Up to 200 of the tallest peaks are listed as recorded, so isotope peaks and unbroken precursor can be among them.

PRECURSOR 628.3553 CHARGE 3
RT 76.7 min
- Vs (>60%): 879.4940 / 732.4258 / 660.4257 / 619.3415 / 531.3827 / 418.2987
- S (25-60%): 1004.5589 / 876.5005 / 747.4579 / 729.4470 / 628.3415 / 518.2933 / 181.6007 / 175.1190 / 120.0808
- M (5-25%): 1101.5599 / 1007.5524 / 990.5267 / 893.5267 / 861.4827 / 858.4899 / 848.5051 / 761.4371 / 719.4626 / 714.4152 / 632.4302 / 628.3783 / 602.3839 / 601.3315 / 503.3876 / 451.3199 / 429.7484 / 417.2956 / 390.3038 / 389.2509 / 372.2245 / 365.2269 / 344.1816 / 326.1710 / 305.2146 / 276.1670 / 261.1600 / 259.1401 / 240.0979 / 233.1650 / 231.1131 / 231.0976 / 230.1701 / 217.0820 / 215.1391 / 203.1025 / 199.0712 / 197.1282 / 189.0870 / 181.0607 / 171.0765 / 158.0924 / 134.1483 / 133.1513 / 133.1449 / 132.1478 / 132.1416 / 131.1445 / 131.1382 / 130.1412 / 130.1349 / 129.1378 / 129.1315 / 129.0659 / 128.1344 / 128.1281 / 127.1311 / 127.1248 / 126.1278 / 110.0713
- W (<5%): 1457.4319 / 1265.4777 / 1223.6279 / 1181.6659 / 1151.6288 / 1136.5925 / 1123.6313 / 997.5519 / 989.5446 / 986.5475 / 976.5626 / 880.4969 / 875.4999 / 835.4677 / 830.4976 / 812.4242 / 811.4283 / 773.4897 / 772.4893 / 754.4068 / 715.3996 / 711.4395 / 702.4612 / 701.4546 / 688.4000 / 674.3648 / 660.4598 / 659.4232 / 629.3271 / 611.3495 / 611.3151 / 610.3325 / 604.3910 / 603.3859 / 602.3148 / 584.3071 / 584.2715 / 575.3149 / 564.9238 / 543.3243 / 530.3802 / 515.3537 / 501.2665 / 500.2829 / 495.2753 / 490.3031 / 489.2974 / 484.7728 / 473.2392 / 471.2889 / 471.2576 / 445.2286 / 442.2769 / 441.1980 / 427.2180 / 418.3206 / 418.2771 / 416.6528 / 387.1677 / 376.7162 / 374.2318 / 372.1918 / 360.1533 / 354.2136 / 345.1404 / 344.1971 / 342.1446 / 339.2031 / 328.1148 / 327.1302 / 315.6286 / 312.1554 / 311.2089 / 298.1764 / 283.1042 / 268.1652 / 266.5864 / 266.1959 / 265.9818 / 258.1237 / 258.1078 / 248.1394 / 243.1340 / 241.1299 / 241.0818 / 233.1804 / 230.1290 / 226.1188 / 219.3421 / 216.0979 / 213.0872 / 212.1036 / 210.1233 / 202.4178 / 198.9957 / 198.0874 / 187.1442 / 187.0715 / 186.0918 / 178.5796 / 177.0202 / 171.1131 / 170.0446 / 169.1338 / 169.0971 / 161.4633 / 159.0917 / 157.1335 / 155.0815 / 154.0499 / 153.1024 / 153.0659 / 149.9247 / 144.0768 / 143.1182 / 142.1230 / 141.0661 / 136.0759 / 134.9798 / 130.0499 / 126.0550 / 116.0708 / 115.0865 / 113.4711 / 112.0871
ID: [TMTpro]-LLESEQFLTELTR
Confidence in the match: 99%
Could also be: none found
Modified residues: a TMTpro tag on the N-terminus; Molecular formula: C78[13C]7H140N18[15N]2O27; Calculated mass: 1882.0372 Da; Cleavages seen: 12 of 12; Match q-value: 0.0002; From protein: Signal recognition particle 14 kDa protein (Srp14, P16254); Location: 3-15; Species: Mus musculus; Neutral mass: 1882.044 Da; Cleavage: one end was not made by the enzyme; Residues whose order the peaks leave open: none
Fragment annotation: 175.1190 -> y1, 276.1670 -> y2, 389.2509 -> y3, 518.2933 -> y4, 619.3415 -> y5, 732.4258 -> y6, 879.4940 -> y7, 1007.5524 -> y8, 1136.5925 -> y9, 1223.6279 -> y10, 418.2987 -> b1, 531.3827 -> b2, 660.4257 -> b3, 747.4579 -> b4, 876.5005 -> b5, 1004.5589 -> b6, 1151.6288 -> b7, 158.0924 -> y1-NH3, 259.1401 -> y2-NH3, 372.2245 -> y3-NH3, 500.2829 -> y4-H2O, 501.2665 -> y4-NH3, 601.3315 -> y5-H2O, 602.3148 -> y5-NH3, 714.4152 -> y6-H2O, 715.3996 -> y6-NH3, 861.4827 -> y7-H2O, 989.5446 -> y8-H2O, 990.5267 -> y8-NH3, 495.2753 -> y8-H2O^2+, 729.4470 -> b4-H2O, 858.4899 -> b5-H2O, 986.5475 -> b6-H2O, 390.3038 -> a1, 503.3876 -> a2, 632.4302 -> a3, 719.4626 -> a4, 848.5051 -> a5, 976.5626 -> a6, 1123.6313 -> a7, 187.1442 -> int LT-CO, 189.0870 -> int ES-CO, 197.1282 -> int LT-H2O, 199.0712 -> int ES-H2O, 203.1025 -> int TE-CO, 213.0872 -> int TE-H2O, 215.1391 -> int LT, 217.0820 -> int ES, 231.0976 -> int TE, 233.1650 -> int FL-CO, 240.0979 -> int EQ-H2O, 243.1340 -> int LE, 258.1078 -> int EQ, 261.1600 -> int FL, 326.1710 -> int LTE-H2O, 327.1302 -> int SEQ-H2O, 344.1816 -> int LTE, 345.1404 -> int SEQ, 445.2286 -> int TELT, 112.0871 -> R-NH3 immonium, 120.0808 -> F immonium, 305.2146 -> cleaved tag, 126.1278 -> reporter ion, 127.1248 -> reporter ion, 127.1311 -> reporter ion, 128.1281 -> reporter ion, 128.1344 -> reporter ion, 129.1315 -> reporter ion, 129.1378 -> reporter ion, 130.1349 -> reporter ion, 130.1412 -> reporter ion, 131.1382 -> reporter ion, 131.1445 -> reporter ion, 132.1416 -> reporter ion, 132.1478 -> reporter ion, 133.1449 -> reporter ion, 133.1513 -> reporter ion, 134.1483 -> reporter ion, 880.4969 -> y7 M+1

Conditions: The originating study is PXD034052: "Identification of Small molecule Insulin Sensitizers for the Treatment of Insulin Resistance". Sampled organism(s): Mus musculus. The sample: multiplex: pooled TMTpro-16plex channels of mixed experimental conditions. Cleavage enzyme: trypsin. Fragmentation was carried out by HCD, with Orbitrap Eclipse as the instrument.